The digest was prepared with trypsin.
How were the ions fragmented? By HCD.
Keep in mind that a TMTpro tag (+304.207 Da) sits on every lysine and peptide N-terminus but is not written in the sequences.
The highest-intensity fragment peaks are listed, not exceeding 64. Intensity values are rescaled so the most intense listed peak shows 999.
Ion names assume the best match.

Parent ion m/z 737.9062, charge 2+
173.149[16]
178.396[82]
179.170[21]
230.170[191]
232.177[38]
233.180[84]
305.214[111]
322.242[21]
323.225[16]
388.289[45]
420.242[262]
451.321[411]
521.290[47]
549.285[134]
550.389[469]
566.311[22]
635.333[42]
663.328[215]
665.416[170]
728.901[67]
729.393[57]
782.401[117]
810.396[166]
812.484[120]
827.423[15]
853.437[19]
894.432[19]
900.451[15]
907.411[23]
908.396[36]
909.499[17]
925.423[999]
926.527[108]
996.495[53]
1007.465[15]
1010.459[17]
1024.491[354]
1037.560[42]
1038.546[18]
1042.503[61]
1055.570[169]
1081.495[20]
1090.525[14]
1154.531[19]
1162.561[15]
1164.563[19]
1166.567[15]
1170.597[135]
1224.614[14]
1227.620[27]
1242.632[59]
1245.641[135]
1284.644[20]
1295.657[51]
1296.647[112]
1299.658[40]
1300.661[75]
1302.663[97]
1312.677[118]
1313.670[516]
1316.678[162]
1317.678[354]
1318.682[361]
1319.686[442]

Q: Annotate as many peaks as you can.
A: 305.214 -> intact tag, 420.242 -> b1, 451.321 -> y1, 521.290 -> a2, 549.285 -> b2, 550.389 -> y2, 635.333 -> a3, 663.328 -> b3, 665.416 -> y3, 728.901 -> precursor-H2O++, 729.393 -> precursor-NH3++, 782.401 -> a4, 810.396 -> b4, 812.484 -> y4, 907.411 -> b5-H2O, 908.396 -> b5-NH3, 909.499 -> y5-NH3, 925.423 -> b5, 926.527 -> y5, 996.495 -> a6, 1007.465 -> b6-NH3, 1024.491 -> b6, 1037.560 -> y6-H2O, 1038.546 -> y6-NH3, 1055.570 -> y6

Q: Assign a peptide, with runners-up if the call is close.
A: DENFDVK, very high, 99%

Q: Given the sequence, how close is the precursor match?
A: Theory gives m/z 737.9053; the error is then +1.2 ppm.

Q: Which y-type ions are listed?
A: y1, y2, y3, y4, y5 and y6.